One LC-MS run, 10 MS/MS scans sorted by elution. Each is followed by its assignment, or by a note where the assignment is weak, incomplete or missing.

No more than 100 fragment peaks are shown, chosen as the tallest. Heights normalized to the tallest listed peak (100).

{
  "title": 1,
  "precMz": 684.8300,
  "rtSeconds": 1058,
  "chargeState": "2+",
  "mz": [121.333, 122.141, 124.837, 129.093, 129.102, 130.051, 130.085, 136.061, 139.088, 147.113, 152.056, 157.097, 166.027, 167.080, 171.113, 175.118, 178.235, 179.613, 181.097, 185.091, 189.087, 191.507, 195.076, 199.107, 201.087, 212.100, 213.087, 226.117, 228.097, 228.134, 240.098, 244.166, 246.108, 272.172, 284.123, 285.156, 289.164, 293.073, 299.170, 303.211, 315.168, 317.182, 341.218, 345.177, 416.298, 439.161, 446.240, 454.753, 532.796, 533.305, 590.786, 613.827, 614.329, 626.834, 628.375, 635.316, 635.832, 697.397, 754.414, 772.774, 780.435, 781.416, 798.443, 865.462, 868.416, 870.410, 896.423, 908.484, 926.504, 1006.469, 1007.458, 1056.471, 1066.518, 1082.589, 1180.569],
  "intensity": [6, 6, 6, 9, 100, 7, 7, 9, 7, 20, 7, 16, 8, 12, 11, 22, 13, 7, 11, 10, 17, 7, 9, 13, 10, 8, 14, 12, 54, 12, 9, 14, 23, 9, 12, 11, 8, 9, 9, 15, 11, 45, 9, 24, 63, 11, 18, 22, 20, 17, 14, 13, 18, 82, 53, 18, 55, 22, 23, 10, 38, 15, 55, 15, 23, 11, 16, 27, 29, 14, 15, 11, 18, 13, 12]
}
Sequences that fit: {"STGVQTS[Phospho]PDLRK": "99%"}
Molecular formula: C53H94N17O23P; Protein: Inhibitory synaptic factor 2A (Insyn2a, Q3USH1); Taxon: Mus musculus; Order not fixed by the main ion series: S1-T2, T6-S7, P8-D9
Peaks accounted for: 129.102 is y1-H2O | 130.085 is y1-NH3 | 147.113 is y1 | 189.087 is b2 | 228.097 is b3-H2O | 246.108 is b3 | 285.156 is GVQ internal | 303.211 is y2 | 317.182 is a4 | 345.177 is b4 | 416.298 is y3 | 590.786 is y10^2 | 628.375 is y5 | 635.832 is prec-H3PO4^2 | 697.397 is y6-H3PO4 | 798.443 is y7-H3PO4 | 896.423 is y7 | 926.504 is y8-H3PO4 | 1006.469 is y8-H2O | 1007.458 is y8-NH3 | 1082.589 is y10-H3PO4 | 1180.569 is y10

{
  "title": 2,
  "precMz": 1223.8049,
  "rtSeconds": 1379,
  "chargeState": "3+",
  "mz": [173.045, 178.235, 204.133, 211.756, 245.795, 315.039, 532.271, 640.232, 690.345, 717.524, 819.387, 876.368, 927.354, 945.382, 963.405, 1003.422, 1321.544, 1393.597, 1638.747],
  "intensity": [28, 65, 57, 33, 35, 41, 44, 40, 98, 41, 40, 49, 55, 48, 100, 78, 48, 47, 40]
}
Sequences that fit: {"KEGGGDSSASSPTEEEQEQGEMSAC[Carbamidomethyl]S[Phospho]DEGTAQEGK": "55%"}
Peaks accounted for: 204.133 is y2 | 532.271 is y5 | 690.345 is y7 | 819.387 is y8 | 876.368 is b10 | 945.382 is b11-H2O | 963.405 is b11 | 1003.422 is y10-H3PO4 | 1321.544 is y13-H3PO4

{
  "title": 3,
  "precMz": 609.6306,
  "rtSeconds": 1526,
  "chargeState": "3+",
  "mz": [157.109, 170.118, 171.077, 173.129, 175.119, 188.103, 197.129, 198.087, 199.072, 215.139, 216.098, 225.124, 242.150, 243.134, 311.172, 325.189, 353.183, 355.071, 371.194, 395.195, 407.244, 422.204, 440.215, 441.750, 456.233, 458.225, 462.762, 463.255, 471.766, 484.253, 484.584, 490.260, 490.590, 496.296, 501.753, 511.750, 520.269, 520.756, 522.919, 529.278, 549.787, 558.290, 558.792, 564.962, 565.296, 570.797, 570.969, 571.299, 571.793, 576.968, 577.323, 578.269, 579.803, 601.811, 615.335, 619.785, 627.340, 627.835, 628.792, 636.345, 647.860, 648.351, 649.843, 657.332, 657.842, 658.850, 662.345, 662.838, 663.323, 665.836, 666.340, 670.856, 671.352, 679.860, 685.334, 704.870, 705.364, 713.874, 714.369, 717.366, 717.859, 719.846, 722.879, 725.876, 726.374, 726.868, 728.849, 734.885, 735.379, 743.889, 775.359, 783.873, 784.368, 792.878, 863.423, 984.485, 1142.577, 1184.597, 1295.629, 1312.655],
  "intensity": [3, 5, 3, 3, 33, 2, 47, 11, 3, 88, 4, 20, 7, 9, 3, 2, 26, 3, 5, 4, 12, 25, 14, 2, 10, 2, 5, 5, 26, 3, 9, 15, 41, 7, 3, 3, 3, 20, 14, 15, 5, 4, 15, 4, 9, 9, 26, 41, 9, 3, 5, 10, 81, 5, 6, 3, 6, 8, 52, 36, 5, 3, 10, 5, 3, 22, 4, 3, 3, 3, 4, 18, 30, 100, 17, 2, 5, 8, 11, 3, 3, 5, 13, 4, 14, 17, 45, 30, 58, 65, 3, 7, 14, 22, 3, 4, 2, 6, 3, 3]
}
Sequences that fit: {"EIQSITDES[Phospho]RGSIRR": "55%", "EIQSITDESRGS[Phospho]IRR": "45%"}
Localization is not certain.
Protein: Solute carrier family 12 member 5 (Slc12a5, Q91V14); Taxon: Mus musculus
Peaks accounted for (top candidate): 157.109 is y1-H2O | 175.119 is y1 | 188.103 is QS-CO internal | 198.087 is QS-H2O internal | 215.139 is a2 | 216.098 is QS internal | 225.124 is b2-H2O | 242.150 is IQ internal | 243.134 is b2 | 353.183 is b3-H2O | 371.194 is b3 | 407.244 is y7-H3PO4^2 | 440.215 is b4-H2O | 456.233 is y7^2 | 458.225 is b4 | 471.766 is y8-H3PO4^2 | 511.750 is y8-H2O^2 | 520.756 is y8^2 | 529.278 is y9-H3PO4^2 | 576.968 is prec-H3PO4^3 | 578.269 is y9^2 | 579.803 is y10-H3PO4^2 | 619.785 is y10-H2O^2 | 628.792 is y10^2 | 636.345 is y11-H3PO4^2 | 679.860 is y12-H3PO4^2 | 685.334 is y11^2 | 719.846 is y12-H2O^2 | 728.849 is y12^2 | 743.889 is y13-H3PO4^2 | 783.873 is y13-H2O^2 | 784.368 is y13-NH3^2 | 792.878 is y13^2

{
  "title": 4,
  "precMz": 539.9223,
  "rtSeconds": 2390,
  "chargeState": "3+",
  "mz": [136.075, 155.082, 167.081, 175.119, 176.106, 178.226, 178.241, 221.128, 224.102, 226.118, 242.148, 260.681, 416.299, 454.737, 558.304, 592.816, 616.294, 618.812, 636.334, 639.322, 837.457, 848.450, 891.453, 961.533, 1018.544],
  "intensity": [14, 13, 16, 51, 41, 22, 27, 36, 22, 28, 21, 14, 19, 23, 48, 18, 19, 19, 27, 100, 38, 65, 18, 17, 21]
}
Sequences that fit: {"FTSS[Phospho]PGLSTEDLKR": "95%"}
Molecular formula: C66H109N18O27P; Protein: Peripheral plasma membrane protein CASK (Cask, O70589); Taxon: Mus musculus; Order not fixed by the main ion series: F1-S4, S8-D11, L12-K13
Peaks accounted for: 155.082 is PG internal | 175.119 is y1 | 221.128 is a2 | 416.299 is y3 | 558.304 is y10^2 | 592.816 is y11-H3PO4^2 | 636.334 is y12-H3PO4^2 | 848.450 is y7 | 961.533 is y8 | 1018.544 is y9

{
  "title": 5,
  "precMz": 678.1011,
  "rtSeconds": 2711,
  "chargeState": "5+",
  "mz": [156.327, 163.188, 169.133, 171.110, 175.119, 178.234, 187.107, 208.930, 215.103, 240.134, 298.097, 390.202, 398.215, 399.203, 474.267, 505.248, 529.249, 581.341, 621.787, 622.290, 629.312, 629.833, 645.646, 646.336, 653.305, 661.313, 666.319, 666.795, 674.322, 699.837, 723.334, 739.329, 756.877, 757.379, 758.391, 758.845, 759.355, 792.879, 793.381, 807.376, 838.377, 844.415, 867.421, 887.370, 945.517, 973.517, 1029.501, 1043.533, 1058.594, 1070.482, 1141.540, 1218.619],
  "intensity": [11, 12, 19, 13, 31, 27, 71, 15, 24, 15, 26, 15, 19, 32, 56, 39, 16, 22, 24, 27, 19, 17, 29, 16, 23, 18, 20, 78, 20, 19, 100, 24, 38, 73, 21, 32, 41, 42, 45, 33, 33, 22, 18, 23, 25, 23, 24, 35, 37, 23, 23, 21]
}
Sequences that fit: {"SGPRPPYKGDIY[Phospho]C[Carbamidomethyl]SDPALYC[Carbamidomethyl]PDEREHAR": "40%", "SGPRPPY[Phospho]KGDIYC[Carbamidomethyl]SDPALYC[Carbamidomethyl]PDEREHAR": "30%", "SGPRPPYKGDIYC[Carbamidomethyl]S[Phospho]DPALYC[Carbamidomethyl]PDEREHAR": "15%"}
Localization is not certain.
Protein: Brain-enriched guanylate kinase-associated protein (Begain, Q68EF6); Taxon: Mus musculus
Peaks accounted for (top candidate): 175.119 is y1 | 390.202 is b11^3 | 398.215 is b4 | 399.203 is y6^2 | 505.248 is y8^2 | 666.795 is y10^2 | 723.334 is y11^2 | 758.845 is y12^2 | 807.376 is y13^2 | 887.370 is b15^2

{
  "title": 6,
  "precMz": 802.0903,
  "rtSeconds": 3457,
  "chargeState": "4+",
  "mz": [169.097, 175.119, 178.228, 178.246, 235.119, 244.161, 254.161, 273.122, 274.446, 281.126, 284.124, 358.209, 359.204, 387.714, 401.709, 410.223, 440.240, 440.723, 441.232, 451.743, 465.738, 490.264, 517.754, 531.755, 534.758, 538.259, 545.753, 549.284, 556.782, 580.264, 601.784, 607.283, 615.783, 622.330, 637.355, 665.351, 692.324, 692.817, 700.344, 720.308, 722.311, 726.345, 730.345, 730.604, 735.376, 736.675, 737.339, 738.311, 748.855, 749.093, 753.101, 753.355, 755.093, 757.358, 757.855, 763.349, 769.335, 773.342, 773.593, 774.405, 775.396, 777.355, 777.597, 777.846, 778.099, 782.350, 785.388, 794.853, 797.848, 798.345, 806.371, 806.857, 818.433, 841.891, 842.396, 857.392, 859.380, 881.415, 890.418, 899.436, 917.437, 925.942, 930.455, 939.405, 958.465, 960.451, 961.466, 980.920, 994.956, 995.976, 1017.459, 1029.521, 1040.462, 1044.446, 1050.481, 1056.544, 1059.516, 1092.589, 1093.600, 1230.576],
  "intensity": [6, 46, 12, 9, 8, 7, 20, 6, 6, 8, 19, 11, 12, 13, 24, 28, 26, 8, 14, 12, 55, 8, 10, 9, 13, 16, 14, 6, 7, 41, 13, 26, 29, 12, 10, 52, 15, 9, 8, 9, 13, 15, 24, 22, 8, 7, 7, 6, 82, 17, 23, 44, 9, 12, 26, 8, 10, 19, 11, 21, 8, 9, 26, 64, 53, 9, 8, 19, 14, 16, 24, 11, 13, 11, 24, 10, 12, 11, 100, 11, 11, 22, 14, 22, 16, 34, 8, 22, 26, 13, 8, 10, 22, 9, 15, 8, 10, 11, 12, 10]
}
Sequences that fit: {"RPWPQHQC[Carbamidomethyl]S[Phospho]APADLGYEGRVDS[Phospho]FTDR": "98%"}
Molecular formula: C131H195N41O48P2S; Protein: Protein phosphatase 1E (Ppm1e, Q80TL0); Taxon: Mus musculus; Order not fixed by the main ion series: R1-P2, P4-Q5, S9-A10, P11-D13, L14-S22, F23-D25
Peaks accounted for: 169.097 is AP internal | 175.119 is y1 | 254.161 is b2 | 273.122 is y2-NH3 | 284.124 is PAD internal | 401.709 is b6^2 | 440.240 is b3 | 465.738 is b7^2 | 517.754 is y9-H3PO4^2 | 538.259 is y4 | 545.753 is b8^2 | 580.264 is b9-H3PO4^2 | 607.283 is y5-H3PO4 | 615.783 is b10-H3PO4^2 | 637.355 is a5 | 665.351 is b5 | 692.324 is y12-H3PO4^2 | 722.311 is y6-H3PO4 | 748.855 is y13-H3PO4^2 | 777.597 is prec-H3PO4^4 | 777.846 is prec-H3PO4^4 isotope | 778.099 is prec-H3PO4^4 2nd isotope | 785.388 is b6-NH3 | 797.848 is y13^2 | 798.345 is y13^2 isotope | 806.371 is y14-H3PO4^2 | 841.891 is y15-H3PO4^2 | 842.396 is b15-H3PO4^2 | 890.418 is y16-H3PO4^2 | 925.942 is y17-H3PO4^2 | 939.405 is y16^2

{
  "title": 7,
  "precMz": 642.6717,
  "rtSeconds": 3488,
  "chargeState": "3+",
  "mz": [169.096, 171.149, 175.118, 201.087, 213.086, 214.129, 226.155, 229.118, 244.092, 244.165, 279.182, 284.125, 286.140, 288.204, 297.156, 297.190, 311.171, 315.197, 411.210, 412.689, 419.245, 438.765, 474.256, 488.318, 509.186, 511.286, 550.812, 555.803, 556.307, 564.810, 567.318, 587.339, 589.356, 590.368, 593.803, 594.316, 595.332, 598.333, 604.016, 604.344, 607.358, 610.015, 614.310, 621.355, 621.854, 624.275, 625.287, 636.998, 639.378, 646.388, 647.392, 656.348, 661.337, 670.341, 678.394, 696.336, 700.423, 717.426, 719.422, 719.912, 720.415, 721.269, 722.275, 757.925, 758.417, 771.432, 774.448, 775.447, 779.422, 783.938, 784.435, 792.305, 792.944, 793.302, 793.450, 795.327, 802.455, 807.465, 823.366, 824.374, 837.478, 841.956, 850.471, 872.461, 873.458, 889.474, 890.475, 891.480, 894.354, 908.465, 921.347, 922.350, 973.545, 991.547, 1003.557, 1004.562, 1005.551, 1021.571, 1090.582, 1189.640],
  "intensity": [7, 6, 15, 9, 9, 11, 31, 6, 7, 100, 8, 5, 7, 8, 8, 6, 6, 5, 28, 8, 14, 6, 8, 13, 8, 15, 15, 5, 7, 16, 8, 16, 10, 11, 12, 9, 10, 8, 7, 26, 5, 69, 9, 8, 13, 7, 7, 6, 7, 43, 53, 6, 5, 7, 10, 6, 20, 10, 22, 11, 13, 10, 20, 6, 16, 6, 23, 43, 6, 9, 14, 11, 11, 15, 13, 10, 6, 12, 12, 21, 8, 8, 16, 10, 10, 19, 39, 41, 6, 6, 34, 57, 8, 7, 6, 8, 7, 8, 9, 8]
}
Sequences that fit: {"KPAQTLVS[Phospho]PSHLLTEPK": "90%"}
Molecular formula: C83H141N22O28P; Protein: Coiled-coil and C2 domain-containing protein 1B (Cc2d1b, Q8BRN9); Taxon: Mus musculus; Order not fixed by the main ion series: K1-P2, Q4-L6, V7-S8, P9-S10, T14-E15, P16-K17
Peaks accounted for: 226.155 is b2 | 229.118 is y4-NH3^2 | 244.165 is y2 | 279.182 is b3-H2O | 297.156 is PAQ internal | 297.190 is b3 | 419.245 is y7^2 | 474.256 is y4 | 511.286 is y9^2 | 564.810 is b11-H3PO4^2 | 587.339 is y5 | 595.332 is y11-H3PO4^2 | 610.015 is prec-H3PO4^3 | 621.355 is b12-H3PO4^2 | 636.998 is prec-NH3^3 | 639.378 is b6 | 661.337 is b12-H2O^2 | 670.341 is b12^2 | 700.423 is y6 | 792.944 is b15-H3PO4^2 | 793.450 is b15-H3PO4^2 isotope | 807.465 is b8-H3PO4 | 837.478 is y7 | 850.471 is y16-H3PO4^2 | 991.547 is b10-H3PO4 | 1003.557 is y9-H2O | 1021.571 is y9 | 1090.582 is y10-H3PO4

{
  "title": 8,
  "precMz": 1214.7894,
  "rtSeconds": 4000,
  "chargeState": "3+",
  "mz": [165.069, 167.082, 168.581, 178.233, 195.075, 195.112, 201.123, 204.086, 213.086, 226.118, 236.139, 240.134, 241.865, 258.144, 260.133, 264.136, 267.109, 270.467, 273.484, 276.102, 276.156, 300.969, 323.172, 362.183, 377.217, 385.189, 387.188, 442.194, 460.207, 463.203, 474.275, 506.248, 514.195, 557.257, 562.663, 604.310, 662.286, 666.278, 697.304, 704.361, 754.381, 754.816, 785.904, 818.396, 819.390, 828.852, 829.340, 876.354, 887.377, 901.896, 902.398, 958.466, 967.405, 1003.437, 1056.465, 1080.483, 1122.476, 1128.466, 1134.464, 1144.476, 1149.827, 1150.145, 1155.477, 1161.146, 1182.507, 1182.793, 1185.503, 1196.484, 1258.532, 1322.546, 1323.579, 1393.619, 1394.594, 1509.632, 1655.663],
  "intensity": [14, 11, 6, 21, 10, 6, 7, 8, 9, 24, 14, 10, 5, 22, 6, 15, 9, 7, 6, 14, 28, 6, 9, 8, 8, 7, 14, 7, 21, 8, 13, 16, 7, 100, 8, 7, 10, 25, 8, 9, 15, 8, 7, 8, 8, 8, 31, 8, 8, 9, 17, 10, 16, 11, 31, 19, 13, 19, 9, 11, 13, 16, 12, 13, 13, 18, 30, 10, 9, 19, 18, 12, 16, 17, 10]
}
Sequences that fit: {"M[Oxidation]QSIARDS[Phospho]DEGS[Phospho]EEEFFDAHENLYC[Carbamidomethyl]TEEK": "45%", "M[Oxidation]QS[Phospho]IARDS[Phospho]DEGSEEEFFDAHENLYC[Carbamidomethyl]TEEK": "25%", "M[Oxidation]QS[Phospho]IARDSDEGS[Phospho]EEEFFDAHENLYC[Carbamidomethyl]TEEK": "15%"}
Localization is not certain.
Protein: Membrane-associated phosphatidylinositol transfer protein 2 (Pitpnm2, Q6ZPQ6); Taxon: Mus musculus
Peaks accounted for (top candidate): 258.144 is y2-H2O | 276.102 is b2 | 276.156 is y2 | 387.188 is y3-H2O | 463.203 is y7-NH3^2 | 506.248 is y4 | 666.278 is y5 | 697.304 is y11^2 | 754.381 is b7-CH4SO | 754.816 is y12^2 | 818.396 is b7 | 829.340 is y6 | 901.896 is y14^2 | 902.398 is y14^2 isotope | 1056.465 is y8 | 1185.503 is y9 | 1322.546 is y10 | 1393.619 is y11

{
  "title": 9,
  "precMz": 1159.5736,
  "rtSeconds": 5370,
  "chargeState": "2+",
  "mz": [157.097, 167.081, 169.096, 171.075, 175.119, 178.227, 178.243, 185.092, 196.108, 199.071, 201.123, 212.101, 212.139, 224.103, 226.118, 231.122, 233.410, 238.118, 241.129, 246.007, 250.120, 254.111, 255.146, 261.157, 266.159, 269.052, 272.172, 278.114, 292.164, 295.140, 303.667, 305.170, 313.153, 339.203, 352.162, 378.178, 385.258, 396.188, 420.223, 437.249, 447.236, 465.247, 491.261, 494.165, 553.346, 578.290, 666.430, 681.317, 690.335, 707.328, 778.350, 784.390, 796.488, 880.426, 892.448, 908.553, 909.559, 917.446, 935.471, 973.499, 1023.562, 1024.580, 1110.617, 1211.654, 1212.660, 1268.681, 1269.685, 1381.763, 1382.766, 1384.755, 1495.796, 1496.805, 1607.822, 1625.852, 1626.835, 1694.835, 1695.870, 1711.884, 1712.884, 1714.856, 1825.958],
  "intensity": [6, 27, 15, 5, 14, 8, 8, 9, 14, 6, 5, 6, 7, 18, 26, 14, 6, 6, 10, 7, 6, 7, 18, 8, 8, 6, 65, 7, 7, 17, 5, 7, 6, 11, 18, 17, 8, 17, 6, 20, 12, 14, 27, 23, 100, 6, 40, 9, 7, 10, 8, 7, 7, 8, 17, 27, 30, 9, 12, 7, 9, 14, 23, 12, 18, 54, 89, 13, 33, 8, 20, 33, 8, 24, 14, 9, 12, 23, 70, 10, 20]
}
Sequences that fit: {"TS[Phospho]PQLSENLGTSDLELPAIPR": "95%"}
Molecular formula: C96H161N26O38P; Protein: Rho GTPase-activating protein 21 (Arhgap21, Q6DFV3); Taxon: Mus musculus; Order not fixed by the main ion series: T1-S2, P3-Q4, S6-E7, S12-D13, L14-E15, P17-A18
Peaks accounted for: 171.075 is b2-H3PO4 | 175.119 is y1 | 255.146 is y2-NH3 | 269.052 is b2 | 272.172 is y2 | 339.203 is PQL internal | 385.258 is y3 | 396.188 is b4-H3PO4 | 494.165 is b4 | 553.346 is y5 | 666.430 is y6 | 908.553 is y8 | 909.559 is y8 isotope | 1110.617 is y10 | 1211.654 is y11 | 1212.660 is y11 isotope | 1268.681 is y12 | 1381.763 is y13 | 1495.796 is y14 | 1496.805 is y14 isotope | 1607.822 is y15-NH3 | 1694.835 is y16-NH3 | 1711.884 is y16

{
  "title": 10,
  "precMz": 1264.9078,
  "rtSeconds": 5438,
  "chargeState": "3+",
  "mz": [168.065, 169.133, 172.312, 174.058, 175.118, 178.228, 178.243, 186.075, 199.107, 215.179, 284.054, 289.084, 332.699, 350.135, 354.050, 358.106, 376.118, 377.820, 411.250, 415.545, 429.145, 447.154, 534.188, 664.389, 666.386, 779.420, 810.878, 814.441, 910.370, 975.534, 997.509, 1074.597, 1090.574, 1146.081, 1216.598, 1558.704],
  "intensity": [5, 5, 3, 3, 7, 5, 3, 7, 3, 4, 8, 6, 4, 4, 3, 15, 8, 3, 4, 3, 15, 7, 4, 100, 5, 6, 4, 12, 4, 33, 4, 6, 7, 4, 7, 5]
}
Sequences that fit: {"[Acetyl]-MDSASQDINLNS[Phospho]PNKGVLSDFM[Oxidation]TDVPVDPGVVHR": "55%", "[Acetyl]-MDSASQDINLNSPNKGVLS[Phospho]DFM[Oxidation]TDVPVDPGVVHR": "20%", "[Acetyl]-MDSASQDINLNSPNKGVLSDFM[Oxidation]T[Phospho]DVPVDPGVVHR": "10%"}
Localization is not certain.
Protein: Tumor protein D54 (Tpd52l2, Q9CYZ2); Taxon: Mus musculus
Peaks accounted for (top candidate): 174.058 is b1 | 175.118 is y1 | 289.084 is b2 | 332.699 is y6^2 | 350.135 is SDF internal | 358.106 is b3-H2O | 376.118 is b3 | 411.250 is y3 | 429.145 is b4-H2O | 447.154 is b4 | 534.188 is b5 | 664.389 is y6 | 779.420 is y7 | 975.534 is y9 | 1074.597 is y10

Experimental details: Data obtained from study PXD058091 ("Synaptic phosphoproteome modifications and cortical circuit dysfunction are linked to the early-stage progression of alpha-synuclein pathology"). The sample analysed here came from Mus musculus. Conditions of this sample: strain: C57; material: sensorimotor cortex homogenate; treatment: alpha-synuclein preformed fibrils; time: 3 months post-injection; extract: phosphopeptide enrichment (PolyMAC). Digested with trypsin. How were the spectra acquired? On Orbitrap Fusion Lumos, using HCD.